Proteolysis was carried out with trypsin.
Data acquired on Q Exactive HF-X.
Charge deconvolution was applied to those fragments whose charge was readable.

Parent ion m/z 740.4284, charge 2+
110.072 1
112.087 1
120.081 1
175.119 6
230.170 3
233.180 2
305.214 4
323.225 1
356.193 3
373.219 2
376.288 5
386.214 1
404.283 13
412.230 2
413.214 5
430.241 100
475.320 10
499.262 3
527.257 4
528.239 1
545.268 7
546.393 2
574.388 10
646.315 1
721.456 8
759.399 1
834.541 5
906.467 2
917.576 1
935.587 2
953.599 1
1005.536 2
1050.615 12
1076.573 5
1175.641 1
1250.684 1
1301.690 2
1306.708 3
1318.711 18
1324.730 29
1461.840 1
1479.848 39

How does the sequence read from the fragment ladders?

Charge 2+ and m/z 740.4284 put the neutral mass of the precursor at 1478.842 Da.

Take water plus a proton (19.018) as the start and read the y series from the C-terminus:
y1 175.119: +156.101 = R
y3 373.219: +198.100 = tentatively P + T, order unknown
y4 430.241: +57.022 = G
y5 545.268: +115.027 = tentatively D
y6 646.315: +101.047 = T
y7 759.399: +113.084 = L/I
y8 906.467: +147.068 = F
y9 1005.536: +99.069 = V
y10 1076.573: +71.037 = A
MH+ minus the last y ion: 403.28 = V with the terminal +304.21

b fragments, read from the N-terminus, starting with one proton (1.007):
b1 404.283: +403.276 = V with the terminal +304.21
b2 475.320: +71.037 = A
b3 574.388: +99.068 = V
b4 721.456: +147.068 = F
b5 834.541: +113.085 = L/I
b6 935.587: +101.046 = T
b7 1050.615: +115.028 = tentatively D

What the steps support is (+304.21)-VAVFLT(115.028 Da)G(198.100 Da)R; they leave the rest open. Read L as L or I.

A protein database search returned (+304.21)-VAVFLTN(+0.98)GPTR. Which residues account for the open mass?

115.028 = N(+0.98) (calculated 115.027)
198.100 = PT (calculated 198.100)
Its calculated mass is 1478.842 Da, and the precursor gives 1478.842.

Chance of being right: 0.99
What each peak is: {"112.087": "immonium R-17", "120.081": "immonium F", "175.119": "y1", "305.214": "tag ion", "356.193": "y3-17", "373.219": "y3", "376.288": "a1", "404.283": "b1", "412.230": "y4-18", "413.214": "y4-17", "430.241": "y4", "475.320": "b2", "527.257": "y5-18", "528.239": "y5-17", "545.268": "y5", "546.393": "a3", "574.388": "b3", "646.315": "y6", "721.456": "b4", "759.399": "y7", "834.541": "b5", "906.467": "y8", "917.576": "b6-18", "935.587": "b6", "1005.536": "y9", "1050.615": "b7", "1076.573": "y10", "1479.848": "precursor"}